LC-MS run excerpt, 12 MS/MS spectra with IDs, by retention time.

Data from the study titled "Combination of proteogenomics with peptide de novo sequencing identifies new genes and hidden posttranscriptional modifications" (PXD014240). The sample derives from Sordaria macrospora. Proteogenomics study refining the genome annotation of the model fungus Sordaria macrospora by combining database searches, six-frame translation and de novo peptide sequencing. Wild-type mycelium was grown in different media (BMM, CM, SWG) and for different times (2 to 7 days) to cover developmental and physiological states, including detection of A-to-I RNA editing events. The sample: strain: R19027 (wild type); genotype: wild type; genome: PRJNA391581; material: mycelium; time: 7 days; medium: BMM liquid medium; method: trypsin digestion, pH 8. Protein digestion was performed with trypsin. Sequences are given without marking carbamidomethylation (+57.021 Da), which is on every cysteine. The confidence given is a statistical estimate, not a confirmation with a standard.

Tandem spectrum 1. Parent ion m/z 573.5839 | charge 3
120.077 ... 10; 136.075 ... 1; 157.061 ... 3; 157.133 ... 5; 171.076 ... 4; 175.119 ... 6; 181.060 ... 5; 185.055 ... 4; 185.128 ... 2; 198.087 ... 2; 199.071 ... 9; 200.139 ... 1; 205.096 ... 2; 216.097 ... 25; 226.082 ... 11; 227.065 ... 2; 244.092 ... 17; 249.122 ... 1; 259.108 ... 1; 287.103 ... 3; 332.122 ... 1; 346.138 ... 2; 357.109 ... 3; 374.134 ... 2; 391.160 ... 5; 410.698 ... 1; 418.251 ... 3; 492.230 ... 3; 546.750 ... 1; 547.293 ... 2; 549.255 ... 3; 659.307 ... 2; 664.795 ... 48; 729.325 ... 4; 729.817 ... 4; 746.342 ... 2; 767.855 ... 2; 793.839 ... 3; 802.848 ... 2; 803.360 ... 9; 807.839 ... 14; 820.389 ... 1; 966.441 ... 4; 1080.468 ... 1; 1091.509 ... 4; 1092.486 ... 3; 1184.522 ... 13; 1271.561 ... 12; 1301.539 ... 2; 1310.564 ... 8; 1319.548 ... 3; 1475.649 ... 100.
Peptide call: NEFGSSNYGSEESRR - 99%
Modified residues: none
Bonds covered: 11 of 14
Peaks accounted for:
m/z 175.119: y1
m/z 418.251: y3
m/z 547.293: y4
m/z 820.389: y7
m/z 410.698: y7²⁺
m/z 492.230: y8²⁺
m/z 549.255: y9²⁺
m/z 1184.522: y10
m/z 1271.561: y11
m/z 664.795: y12²⁺
m/z 1475.649: y13
m/z 802.848: y14²⁺
m/z 244.092: b2
m/z 391.160: b3
m/z 659.307: y5-NH3
m/z 746.342: y6-NH3
m/z 803.360: y7-NH3
m/z 1080.468: y9-NH3
m/z 1310.564: y12-H2O
m/z 729.325: y13-H2O²⁺
m/z 729.817: y13-NH3²⁺
m/z 793.839: y14-H2O²⁺
m/z 226.082: b2-H2O
m/z 227.065: b2-NH3
m/z 374.134: b3-NH3
m/z 216.097: a2
m/z 205.096: internal FG
m/z 136.075: imm(Y)

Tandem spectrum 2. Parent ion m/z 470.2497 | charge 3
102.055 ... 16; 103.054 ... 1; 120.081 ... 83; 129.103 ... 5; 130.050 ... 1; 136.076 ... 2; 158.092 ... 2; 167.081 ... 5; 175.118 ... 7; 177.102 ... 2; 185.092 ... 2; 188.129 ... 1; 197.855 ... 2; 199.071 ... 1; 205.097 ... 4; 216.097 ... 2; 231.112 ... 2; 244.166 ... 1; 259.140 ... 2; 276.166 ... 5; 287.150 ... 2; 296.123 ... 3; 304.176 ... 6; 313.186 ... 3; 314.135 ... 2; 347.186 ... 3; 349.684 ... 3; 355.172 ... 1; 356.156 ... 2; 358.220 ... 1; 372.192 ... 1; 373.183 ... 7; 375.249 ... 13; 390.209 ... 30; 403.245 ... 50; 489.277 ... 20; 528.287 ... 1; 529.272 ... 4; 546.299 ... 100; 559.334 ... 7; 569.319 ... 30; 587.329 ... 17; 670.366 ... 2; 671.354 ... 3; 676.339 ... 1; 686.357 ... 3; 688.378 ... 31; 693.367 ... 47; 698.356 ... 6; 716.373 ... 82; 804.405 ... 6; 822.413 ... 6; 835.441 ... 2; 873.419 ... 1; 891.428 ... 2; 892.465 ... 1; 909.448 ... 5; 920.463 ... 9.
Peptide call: RFVPSEFGVNTR - 99%
Modified residues: none
Bonds covered: 10 of 11
Peaks accounted for:
m/z 175.118: y1
m/z 276.166: y2
m/z 390.209: y3
m/z 489.277: y4
m/z 546.299: y5
m/z 693.367: y6
m/z 347.186: y6²⁺
m/z 822.413: y7
m/z 909.448: y8
m/z 304.176: b2
m/z 403.245: b3
m/z 587.329: b5
m/z 716.373: b6
m/z 920.463: b8
m/z 158.092: y1-NH3
m/z 259.140: y2-NH3
m/z 373.183: y3-NH3
m/z 528.287: y5-H2O
m/z 529.272: y5-NH3
m/z 676.339: y6-NH3
m/z 804.405: y7-H2O
m/z 891.428: y8-H2O
m/z 287.150: b2-NH3
m/z 569.319: b5-H2O
m/z 698.356: b6-H2O
m/z 349.684: b6-H2O²⁺
m/z 375.249: a3
m/z 559.334: a5
m/z 688.378: a6
m/z 892.465: a8
m/z 167.081: internal PS-H2O
m/z 177.102: internal FG-CO
m/z 185.092: internal PS
m/z 205.097: internal FG
m/z 216.097: internal NT
m/z 296.123: internal PSE-H2O
m/z 314.135: internal PSE
m/z 102.055: imm(E)
m/z 120.081: imm(F)

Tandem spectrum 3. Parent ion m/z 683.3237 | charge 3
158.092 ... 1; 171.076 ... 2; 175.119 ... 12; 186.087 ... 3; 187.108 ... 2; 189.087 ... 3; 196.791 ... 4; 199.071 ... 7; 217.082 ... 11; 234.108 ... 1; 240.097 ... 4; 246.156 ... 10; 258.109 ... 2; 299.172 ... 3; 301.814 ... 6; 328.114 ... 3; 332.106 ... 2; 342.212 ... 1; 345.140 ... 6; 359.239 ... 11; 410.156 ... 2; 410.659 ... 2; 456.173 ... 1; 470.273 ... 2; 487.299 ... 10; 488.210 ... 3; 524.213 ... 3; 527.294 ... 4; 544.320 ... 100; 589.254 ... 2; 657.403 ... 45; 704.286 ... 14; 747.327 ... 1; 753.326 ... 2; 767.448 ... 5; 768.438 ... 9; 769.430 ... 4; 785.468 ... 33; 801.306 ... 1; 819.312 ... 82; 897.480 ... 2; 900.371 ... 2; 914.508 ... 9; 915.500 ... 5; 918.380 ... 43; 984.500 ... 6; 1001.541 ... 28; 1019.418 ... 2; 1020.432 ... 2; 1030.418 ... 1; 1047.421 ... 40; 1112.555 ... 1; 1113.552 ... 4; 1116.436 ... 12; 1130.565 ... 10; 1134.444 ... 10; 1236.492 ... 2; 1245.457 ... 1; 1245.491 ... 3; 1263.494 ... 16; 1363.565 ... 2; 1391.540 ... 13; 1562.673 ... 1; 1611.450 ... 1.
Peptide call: SRDETDDVESEQLGQLAR - 98%
Modified residues: none
Bonds covered: 14 of 17
Peaks accounted for:
m/z 175.119: y1
m/z 246.156: y2
m/z 359.239: y3
m/z 487.299: y4
m/z 544.320: y5
m/z 657.403: y6
m/z 785.468: y7
m/z 914.508: y8
m/z 1001.541: y9
m/z 488.210: b4
m/z 589.254: b5
m/z 704.286: b6
m/z 819.312: b7
m/z 410.156: b7²⁺
m/z 918.380: b8
m/z 1047.421: b9
m/z 524.213: b9²⁺
m/z 1134.444: b10
m/z 1263.494: b11
m/z 1391.540: b12
m/z 158.092: y1-NH3
m/z 342.212: y3-NH3
m/z 470.273: y4-NH3
m/z 527.294: y5-NH3
m/z 768.438: y7-NH3
m/z 897.480: y8-NH3
m/z 984.500: y9-NH3
m/z 1112.555: y10-H2O
m/z 1113.552: y10-NH3
m/z 801.306: b7-H2O
m/z 900.371: b8-H2O
m/z 1116.436: b10-H2O
m/z 1245.491: b11-H2O
m/z 1363.565: a12
m/z 186.087: internal GQ
m/z 189.087: internal TD-CO
m/z 199.071: internal TD-H2O
m/z 217.082: internal TD
m/z 240.097: internal EQ-H2O
m/z 258.109: internal EQ
m/z 299.172: internal QLG
m/z 332.106: internal TDD
m/z 345.140: internal SEQ

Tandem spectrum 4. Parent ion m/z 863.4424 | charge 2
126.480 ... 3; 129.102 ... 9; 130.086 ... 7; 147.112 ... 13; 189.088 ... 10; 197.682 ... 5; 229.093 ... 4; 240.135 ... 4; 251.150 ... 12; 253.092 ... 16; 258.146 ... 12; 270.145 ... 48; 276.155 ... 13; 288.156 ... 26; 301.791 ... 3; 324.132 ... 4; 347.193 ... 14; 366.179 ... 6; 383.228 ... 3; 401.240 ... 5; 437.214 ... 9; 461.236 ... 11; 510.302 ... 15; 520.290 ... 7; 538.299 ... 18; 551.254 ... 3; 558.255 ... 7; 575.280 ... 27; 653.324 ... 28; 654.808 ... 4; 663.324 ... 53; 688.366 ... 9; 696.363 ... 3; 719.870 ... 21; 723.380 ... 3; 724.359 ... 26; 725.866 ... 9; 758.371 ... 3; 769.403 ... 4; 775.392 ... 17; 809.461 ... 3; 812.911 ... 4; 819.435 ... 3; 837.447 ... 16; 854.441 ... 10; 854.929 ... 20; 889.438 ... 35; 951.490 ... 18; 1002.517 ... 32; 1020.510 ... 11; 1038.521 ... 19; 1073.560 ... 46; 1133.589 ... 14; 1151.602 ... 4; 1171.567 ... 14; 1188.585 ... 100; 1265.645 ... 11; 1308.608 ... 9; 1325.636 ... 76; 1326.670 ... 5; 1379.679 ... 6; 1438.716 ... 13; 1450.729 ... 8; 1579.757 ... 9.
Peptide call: TSVLHDALNSINNAEK - 99%
Modified residues: none
Bonds covered: 15 of 15
Peaks accounted for:
m/z 147.112: y1
m/z 276.155: y2
m/z 347.193: y3
m/z 461.236: y4
m/z 575.280: y5
m/z 688.366: y6
m/z 775.392: y7
m/z 889.438: y8
m/z 1002.517: y9
m/z 1073.560: y10
m/z 1188.585: y11
m/z 1325.636: y12
m/z 663.324: y12²⁺
m/z 1438.716: y13
m/z 719.870: y13²⁺
m/z 769.403: y14²⁺
m/z 812.911: y15²⁺
m/z 189.088: b2
m/z 288.156: b3
m/z 401.240: b4
m/z 538.299: b5
m/z 653.324: b6
m/z 724.359: b7
m/z 837.447: b8
m/z 951.490: b9
m/z 1038.521: b10
m/z 1151.602: b11
m/z 1265.645: b12
m/z 1379.679: b13
m/z 1450.729: b14
m/z 725.866: b14²⁺
m/z 1579.757: b15
m/z 129.102: y1-H2O
m/z 130.086: y1-NH3
m/z 258.146: y2-H2O
m/z 558.255: y5-NH3
m/z 758.371: y7-NH3
m/z 1171.567: y11-NH3
m/z 1308.608: y12-NH3
m/z 654.808: y12-NH3²⁺
m/z 270.145: b3-H2O
m/z 383.228: b4-H2O
m/z 520.290: b5-H2O
m/z 819.435: b8-H2O
m/z 1020.510: b10-H2O
m/z 1133.589: b11-H2O
m/z 510.302: a5
m/z 696.363: a7
m/z 854.441: precursor-H2O²⁺
m/z 854.929: precursor-NH3²⁺
m/z 229.093: internal NN
m/z 251.150: internal LH
m/z 253.092: internal HD
m/z 324.132: internal HDA
m/z 366.179: internal LHD
m/z 437.214: internal LHDA

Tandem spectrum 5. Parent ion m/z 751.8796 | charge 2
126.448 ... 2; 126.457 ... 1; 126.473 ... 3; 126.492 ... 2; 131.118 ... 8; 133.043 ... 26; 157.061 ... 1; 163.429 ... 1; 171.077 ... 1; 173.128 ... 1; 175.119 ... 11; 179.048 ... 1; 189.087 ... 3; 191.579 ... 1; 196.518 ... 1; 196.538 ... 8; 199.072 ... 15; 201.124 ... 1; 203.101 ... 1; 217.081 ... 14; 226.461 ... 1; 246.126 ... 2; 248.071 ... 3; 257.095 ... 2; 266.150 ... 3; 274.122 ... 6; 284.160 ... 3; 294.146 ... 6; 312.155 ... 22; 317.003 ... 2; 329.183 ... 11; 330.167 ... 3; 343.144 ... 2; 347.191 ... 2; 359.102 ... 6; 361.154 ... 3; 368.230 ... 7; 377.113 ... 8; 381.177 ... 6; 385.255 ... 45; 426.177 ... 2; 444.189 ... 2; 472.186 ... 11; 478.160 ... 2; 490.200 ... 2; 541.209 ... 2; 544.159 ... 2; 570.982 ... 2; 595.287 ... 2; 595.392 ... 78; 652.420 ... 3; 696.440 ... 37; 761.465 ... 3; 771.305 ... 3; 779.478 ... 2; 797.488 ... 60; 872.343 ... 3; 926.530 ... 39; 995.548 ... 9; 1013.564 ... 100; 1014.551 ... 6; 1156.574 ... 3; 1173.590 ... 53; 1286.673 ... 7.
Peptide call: ESLCSETTPLPIR - 99%
Modified residues: only the fixed ones
Bonds covered: 9 of 12
Peaks accounted for:
m/z 175.119: y1
m/z 385.255: y3
m/z 595.392: y5
m/z 696.440: y6
m/z 797.488: y7
m/z 926.530: y8
m/z 1013.564: y9
m/z 1173.590: y10
m/z 1286.673: y11
m/z 217.081: b2
m/z 330.167: b3
m/z 490.200: b4
m/z 368.230: y3-NH3
m/z 779.478: y7-H2O
m/z 995.548: y9-H2O
m/z 1156.574: y10-NH3
m/z 199.072: b2-H2O
m/z 312.155: b3-H2O
m/z 472.186: b4-H2O
m/z 189.087: a2
m/z 173.128: internal SL-CO
m/z 201.124: internal SL
m/z 203.101: internal TT
m/z 246.126: internal LC-CO
m/z 248.071: internal CS
m/z 274.122: internal LC
m/z 343.144: internal SLC-H2O
m/z 359.102: internal CSE-H2O
m/z 361.154: internal SLC
m/z 377.113: internal CSE
m/z 478.160: internal CSET
m/z 133.043: imm(C(cam))

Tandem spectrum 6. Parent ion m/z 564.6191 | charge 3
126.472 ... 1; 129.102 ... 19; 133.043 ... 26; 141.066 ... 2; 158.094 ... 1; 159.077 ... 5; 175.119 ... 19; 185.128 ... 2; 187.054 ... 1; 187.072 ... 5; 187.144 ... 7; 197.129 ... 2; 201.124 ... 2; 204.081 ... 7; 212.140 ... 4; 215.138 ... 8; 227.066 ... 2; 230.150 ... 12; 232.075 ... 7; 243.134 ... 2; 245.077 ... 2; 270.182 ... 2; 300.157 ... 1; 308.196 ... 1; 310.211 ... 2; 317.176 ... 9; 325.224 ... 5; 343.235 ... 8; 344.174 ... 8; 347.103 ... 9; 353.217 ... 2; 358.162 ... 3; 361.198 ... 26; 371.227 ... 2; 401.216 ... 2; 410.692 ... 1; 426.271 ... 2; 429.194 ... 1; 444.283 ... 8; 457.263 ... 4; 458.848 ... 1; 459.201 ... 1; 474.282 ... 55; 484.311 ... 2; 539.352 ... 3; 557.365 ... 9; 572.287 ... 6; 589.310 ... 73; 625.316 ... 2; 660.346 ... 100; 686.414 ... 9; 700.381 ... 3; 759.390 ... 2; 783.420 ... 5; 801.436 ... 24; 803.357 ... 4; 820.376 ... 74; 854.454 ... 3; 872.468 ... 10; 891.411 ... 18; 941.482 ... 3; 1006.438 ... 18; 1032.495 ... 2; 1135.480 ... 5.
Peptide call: TKLTLEDACADLWR - 98%
Modified residues: only the fixed ones
Bonds covered: 12 of 13
Peaks accounted for:
m/z 175.119: y1
m/z 361.198: y2
m/z 474.282: y3
m/z 589.310: y4
m/z 660.346: y5
m/z 820.376: y6
m/z 410.692: y6²⁺
m/z 891.411: y7
m/z 1006.438: y8
m/z 1135.480: y9
m/z 230.150: b2
m/z 343.235: b3
m/z 444.283: b4
m/z 557.365: b5
m/z 686.414: b6
m/z 801.436: b7
m/z 401.216: b7²⁺
m/z 872.468: b8
m/z 1032.495: b9
m/z 158.094: y1-NH3
m/z 344.174: y2-NH3
m/z 572.287: y4-NH3
m/z 803.357: y6-NH3
m/z 212.140: b2-H2O
m/z 325.224: b3-H2O
m/z 426.271: b4-H2O
m/z 539.352: b5-H2O
m/z 270.182: b5-H2O²⁺
m/z 783.420: b7-H2O
m/z 854.454: b8-H2O
m/z 159.077: internal DA-CO
m/z 187.072: internal DA
m/z 187.144: internal LT-CO
m/z 197.129: internal LT-H2O
m/z 204.081: internal AC-CO
m/z 215.138: internal LT
m/z 227.066: internal ED-H2O
m/z 232.075: internal AC
m/z 243.134: internal LE
m/z 245.077: internal ED
m/z 300.157: internal ADL
m/z 347.103: internal DAC
m/z 358.162: internal LED
m/z 457.263: internal LTLE
m/z 133.043: imm(C(cam))

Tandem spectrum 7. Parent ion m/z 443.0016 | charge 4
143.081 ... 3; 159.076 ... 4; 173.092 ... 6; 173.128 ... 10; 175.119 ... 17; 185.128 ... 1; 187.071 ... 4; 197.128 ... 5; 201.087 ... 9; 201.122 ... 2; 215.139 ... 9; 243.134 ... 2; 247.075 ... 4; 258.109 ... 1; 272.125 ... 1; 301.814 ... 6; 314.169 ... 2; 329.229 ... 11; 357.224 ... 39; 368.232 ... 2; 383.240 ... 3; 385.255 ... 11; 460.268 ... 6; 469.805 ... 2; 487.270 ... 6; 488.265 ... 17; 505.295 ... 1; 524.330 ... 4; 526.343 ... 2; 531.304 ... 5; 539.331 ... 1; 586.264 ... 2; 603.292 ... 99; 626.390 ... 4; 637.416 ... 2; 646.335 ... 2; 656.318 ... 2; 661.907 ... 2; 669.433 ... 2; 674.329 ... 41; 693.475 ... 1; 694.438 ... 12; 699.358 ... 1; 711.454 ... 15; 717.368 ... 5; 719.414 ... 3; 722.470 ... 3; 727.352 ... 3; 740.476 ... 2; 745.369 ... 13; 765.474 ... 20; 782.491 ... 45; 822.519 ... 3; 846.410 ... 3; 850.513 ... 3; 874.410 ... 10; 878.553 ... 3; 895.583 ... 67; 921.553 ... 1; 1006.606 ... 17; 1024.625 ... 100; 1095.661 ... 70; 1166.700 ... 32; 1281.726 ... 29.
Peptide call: RSLMDAAEIAGLRPLR - 99%
Modified residues: none
Bonds covered: 8 of 15
Peaks accounted for:
m/z 175.119: y1
m/z 385.255: y3
m/z 895.583: y8
m/z 1024.625: y9
m/z 1095.661: y10
m/z 1166.700: y11
m/z 1281.726: y12
m/z 357.224: b3
m/z 488.265: b4
m/z 603.292: b5
m/z 674.329: b6
m/z 745.369: b7
m/z 874.410: b8
m/z 368.232: y3-NH3
m/z 524.330: y4-NH3
m/z 637.416: y5-NH3
m/z 694.438: y6-NH3
m/z 765.474: y7-NH3
m/z 383.240: y7-NH3²⁺
m/z 878.553: y8-NH3
m/z 1006.606: y9-H2O
m/z 539.331: y10-H2O²⁺
m/z 586.264: b5-NH3
m/z 656.318: b6-H2O
m/z 727.352: b7-H2O
m/z 329.229: a3
m/z 460.268: a4
m/z 646.335: a6
m/z 717.368: a7
m/z 846.410: a8
m/z 143.081: internal AA
m/z 159.076: internal DA-CO
m/z 173.092: internal AE-CO
m/z 173.128: internal SL-CO
m/z 185.128: internal IA
m/z 187.071: internal DA
m/z 201.087: internal AE
m/z 201.122: internal SL
m/z 215.139: internal EI-CO
m/z 243.134: internal EI
m/z 247.075: internal MD
m/z 258.109: internal DAA
m/z 272.125: internal AAE
m/z 314.169: internal AEI

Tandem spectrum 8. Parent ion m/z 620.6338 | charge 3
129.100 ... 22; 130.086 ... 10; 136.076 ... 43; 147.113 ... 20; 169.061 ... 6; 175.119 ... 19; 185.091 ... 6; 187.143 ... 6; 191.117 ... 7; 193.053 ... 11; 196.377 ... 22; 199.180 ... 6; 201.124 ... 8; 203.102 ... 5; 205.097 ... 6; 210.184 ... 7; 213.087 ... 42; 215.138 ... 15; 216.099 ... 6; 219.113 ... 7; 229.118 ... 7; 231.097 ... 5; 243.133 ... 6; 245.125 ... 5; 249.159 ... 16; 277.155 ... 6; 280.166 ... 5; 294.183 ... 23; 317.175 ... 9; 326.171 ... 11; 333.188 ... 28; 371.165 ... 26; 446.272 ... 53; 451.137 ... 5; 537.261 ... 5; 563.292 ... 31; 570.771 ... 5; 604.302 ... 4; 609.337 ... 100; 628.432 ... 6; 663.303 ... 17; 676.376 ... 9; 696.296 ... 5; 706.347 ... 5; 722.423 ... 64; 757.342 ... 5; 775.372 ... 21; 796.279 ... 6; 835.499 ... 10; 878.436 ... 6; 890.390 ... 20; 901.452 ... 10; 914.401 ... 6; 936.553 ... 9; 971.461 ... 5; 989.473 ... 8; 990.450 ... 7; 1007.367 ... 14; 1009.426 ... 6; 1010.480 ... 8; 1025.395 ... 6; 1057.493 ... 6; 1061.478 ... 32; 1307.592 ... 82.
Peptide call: FGGEEEM(ox)AGTILYLASR - 99%
Modified residues: oxidation on M7
Bonds covered: 9 of 16
Peaks accounted for:
m/z 175.119: y1
m/z 333.188: y3
m/z 446.272: y4
m/z 609.337: y5
m/z 722.423: y6
m/z 835.499: y7
m/z 936.553: y8
m/z 205.097: b2
m/z 796.279: b7
m/z 1025.395: b10
m/z 245.125: y2-NH3
m/z 1007.367: b10-H2O
m/z 136.076: imm(Y)

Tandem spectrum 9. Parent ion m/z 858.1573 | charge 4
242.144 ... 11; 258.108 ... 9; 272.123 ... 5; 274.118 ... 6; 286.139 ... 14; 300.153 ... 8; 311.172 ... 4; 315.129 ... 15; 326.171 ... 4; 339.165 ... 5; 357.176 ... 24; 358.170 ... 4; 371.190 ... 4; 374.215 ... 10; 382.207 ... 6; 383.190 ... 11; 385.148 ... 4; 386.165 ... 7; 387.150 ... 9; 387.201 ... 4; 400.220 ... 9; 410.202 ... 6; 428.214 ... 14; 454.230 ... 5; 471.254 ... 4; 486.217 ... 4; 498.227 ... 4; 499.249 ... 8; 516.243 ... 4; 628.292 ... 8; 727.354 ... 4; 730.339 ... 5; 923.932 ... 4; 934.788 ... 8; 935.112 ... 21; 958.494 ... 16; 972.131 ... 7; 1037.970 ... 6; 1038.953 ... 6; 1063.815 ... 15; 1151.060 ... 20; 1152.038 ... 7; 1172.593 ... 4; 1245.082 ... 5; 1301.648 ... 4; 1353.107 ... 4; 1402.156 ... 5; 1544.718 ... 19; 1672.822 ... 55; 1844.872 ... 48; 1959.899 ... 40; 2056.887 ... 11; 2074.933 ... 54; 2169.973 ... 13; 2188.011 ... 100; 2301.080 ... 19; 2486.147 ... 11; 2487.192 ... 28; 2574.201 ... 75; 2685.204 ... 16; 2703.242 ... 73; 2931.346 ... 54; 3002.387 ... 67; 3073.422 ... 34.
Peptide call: AGLDAAEVESWLLDDGDKGGEEVDREVAEAQR - 99%
Modified residues: none
Bonds covered: 18 of 31
Peaks accounted for:
m/z 374.215: y3
m/z 958.494: y8
m/z 1172.593: y10
m/z 1301.648: y11
m/z 1544.718: y14
m/z 1672.822: y15
m/z 1844.872: y17
m/z 1959.899: y18
m/z 2074.933: y19
m/z 1037.970: y19²⁺
m/z 2188.011: y20
m/z 2301.080: y21
m/z 1151.060: y21²⁺
m/z 2487.192: y22
m/z 2574.201: y23
m/z 2703.242: y24
m/z 934.788: y25³⁺
m/z 2931.346: y26
m/z 3002.387: y27
m/z 3073.422: y28
m/z 357.176: b4
m/z 428.214: b5
m/z 499.249: b6
m/z 628.292: b7
m/z 727.354: b8
m/z 2056.887: y19-H2O
m/z 2169.973: y20-H2O
m/z 2685.204: y24-H2O
m/z 339.165: b4-H2O
m/z 410.202: b5-H2O
m/z 400.220: a5
m/z 471.254: a6
m/z 258.108: internal DAA
m/z 272.123: internal AAE
m/z 274.118: internal SW
m/z 286.139: internal GLD
m/z 300.153: internal LDA
m/z 358.170: internal GDKG
m/z 371.190: internal LDAA
m/z 387.150: internal DAAE
m/z 387.201: internal SWL
m/z 516.243: internal ESWL

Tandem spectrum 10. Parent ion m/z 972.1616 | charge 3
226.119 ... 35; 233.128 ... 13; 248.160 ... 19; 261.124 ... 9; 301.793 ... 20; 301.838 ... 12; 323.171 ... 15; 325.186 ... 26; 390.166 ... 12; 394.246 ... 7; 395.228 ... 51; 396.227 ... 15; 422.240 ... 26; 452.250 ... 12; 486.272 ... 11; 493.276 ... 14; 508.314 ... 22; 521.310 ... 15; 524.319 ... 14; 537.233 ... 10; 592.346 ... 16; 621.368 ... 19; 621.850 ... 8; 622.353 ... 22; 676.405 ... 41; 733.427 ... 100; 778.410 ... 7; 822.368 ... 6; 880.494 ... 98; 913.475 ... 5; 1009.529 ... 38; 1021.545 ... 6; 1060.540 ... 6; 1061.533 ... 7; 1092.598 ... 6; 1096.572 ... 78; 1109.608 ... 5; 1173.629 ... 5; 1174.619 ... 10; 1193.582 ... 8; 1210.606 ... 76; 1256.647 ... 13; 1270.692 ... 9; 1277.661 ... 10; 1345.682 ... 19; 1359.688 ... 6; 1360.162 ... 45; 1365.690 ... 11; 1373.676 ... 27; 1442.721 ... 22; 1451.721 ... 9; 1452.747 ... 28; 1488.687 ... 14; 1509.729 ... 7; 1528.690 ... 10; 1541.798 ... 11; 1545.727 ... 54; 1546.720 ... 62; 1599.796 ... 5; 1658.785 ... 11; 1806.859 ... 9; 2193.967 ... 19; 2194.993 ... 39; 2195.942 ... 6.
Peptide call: VPPQVAKPYEFLGDYNSEFGPALFTK - 99%
Modified residues: none
Bonds covered: 19 of 25
Peaks accounted for:
m/z 248.160: y2
m/z 395.228: y3
m/z 508.314: y4
m/z 676.405: y6
m/z 733.427: y7
m/z 880.494: y8
m/z 1009.529: y9
m/z 1096.572: y10
m/z 1210.606: y11
m/z 1373.676: y12
m/z 1488.687: y13
m/z 1545.727: y14
m/z 1658.785: y15
m/z 2194.993: y19
m/z 1359.688: y24²⁺
m/z 422.240: b4
m/z 521.310: b5
m/z 592.346: b6
m/z 1109.608: b10
m/z 1256.647: b11
m/z 1541.798: b14
m/z 1193.582: y11-NH3
m/z 1528.690: y14-NH3
m/z 394.246: a4
m/z 226.119: internal PQ
m/z 233.128: internal PY-CO
m/z 261.124: internal PY
m/z 323.171: internal PPQ
m/z 325.186: internal PQV
m/z 390.166: internal PYE
m/z 396.227: internal PQVA
m/z 493.276: internal PPQVA
m/z 524.319: internal PQVAK
m/z 537.233: internal PYEF
m/z 1546.720: y14 13C

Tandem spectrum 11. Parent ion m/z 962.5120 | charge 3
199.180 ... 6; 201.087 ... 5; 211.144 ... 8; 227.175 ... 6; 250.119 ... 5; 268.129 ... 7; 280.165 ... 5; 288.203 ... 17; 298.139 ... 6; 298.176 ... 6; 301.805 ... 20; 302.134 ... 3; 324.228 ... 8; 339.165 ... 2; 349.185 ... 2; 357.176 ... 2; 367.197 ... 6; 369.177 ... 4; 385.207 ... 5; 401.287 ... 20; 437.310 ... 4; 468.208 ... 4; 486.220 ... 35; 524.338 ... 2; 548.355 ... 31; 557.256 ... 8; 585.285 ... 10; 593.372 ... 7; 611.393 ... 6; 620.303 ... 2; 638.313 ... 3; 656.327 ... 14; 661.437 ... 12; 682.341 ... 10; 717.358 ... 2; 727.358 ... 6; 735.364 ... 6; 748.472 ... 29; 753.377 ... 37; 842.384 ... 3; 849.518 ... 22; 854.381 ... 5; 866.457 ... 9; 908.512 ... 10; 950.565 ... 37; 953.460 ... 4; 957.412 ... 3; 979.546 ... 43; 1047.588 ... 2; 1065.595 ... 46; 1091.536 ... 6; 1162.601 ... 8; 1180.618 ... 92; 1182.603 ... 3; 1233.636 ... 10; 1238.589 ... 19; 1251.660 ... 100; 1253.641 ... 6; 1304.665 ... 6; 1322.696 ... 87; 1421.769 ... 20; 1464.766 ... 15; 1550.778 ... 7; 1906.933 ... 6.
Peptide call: LLPLSSPEAAPSTAEVAADDTTSLFLLR - 99%
Modified residues: none
Bonds covered: 18 of 27
Peaks accounted for:
m/z 288.203: y2
m/z 401.287: y3
m/z 548.355: y4
m/z 661.437: y5
m/z 748.472: y6
m/z 849.518: y7
m/z 950.565: y8
m/z 1065.595: y9
m/z 1180.618: y10
m/z 1251.660: y11
m/z 1322.696: y12
m/z 1421.769: y13
m/z 227.175: b2
m/z 324.228: b3
m/z 437.310: b4
m/z 524.338: b5
m/z 908.512: b9
m/z 979.546: b10
m/z 1464.766: b15
m/z 1047.588: y9-H2O
m/z 1162.601: y10-H2O
m/z 1233.636: y11-H2O
m/z 593.372: b6-H2O
m/z 199.180: a2
m/z 201.087: internal EA
m/z 211.144: internal LP
m/z 280.165: internal PLS-H2O
m/z 298.139: internal PEA
m/z 298.176: internal PLS
m/z 302.134: internal TAE
m/z 357.176: internal APST
m/z 369.177: internal PEAA
m/z 385.207: internal PLSS
m/z 486.220: internal PSTAE
m/z 585.285: internal PSTAEV

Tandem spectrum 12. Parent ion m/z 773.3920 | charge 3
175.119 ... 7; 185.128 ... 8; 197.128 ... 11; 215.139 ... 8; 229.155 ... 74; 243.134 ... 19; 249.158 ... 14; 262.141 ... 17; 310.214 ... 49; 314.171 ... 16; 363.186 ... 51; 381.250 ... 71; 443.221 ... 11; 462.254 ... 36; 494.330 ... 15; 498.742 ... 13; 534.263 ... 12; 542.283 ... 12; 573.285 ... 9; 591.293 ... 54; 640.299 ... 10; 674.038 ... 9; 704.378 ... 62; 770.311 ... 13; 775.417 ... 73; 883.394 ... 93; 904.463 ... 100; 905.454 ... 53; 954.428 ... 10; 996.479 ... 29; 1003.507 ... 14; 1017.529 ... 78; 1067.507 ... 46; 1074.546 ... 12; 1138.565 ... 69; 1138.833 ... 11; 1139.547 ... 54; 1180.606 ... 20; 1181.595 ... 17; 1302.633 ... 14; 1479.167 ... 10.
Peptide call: AGIHDM(ox)ELLAAYLEALEVTDK - 99%
Modified residues: oxidation on M6
Bonds covered: 13 of 20
Peaks accounted for:
m/z 262.141: y2
m/z 363.186: y3
m/z 462.254: y4
m/z 591.293: y5
m/z 704.378: y6
m/z 775.417: y7
m/z 904.463: y8
m/z 1017.529: y9
m/z 1180.606: y10
m/z 770.311: b7
m/z 883.394: b8
m/z 996.479: b9
m/z 498.742: b9²⁺
m/z 1067.507: b10
m/z 534.263: b10²⁺
m/z 1138.565: b11
m/z 573.285: y5-H2O
m/z 185.128: internal LA
m/z 215.139: internal EL-CO
m/z 243.134: internal EL
m/z 314.171: internal LEA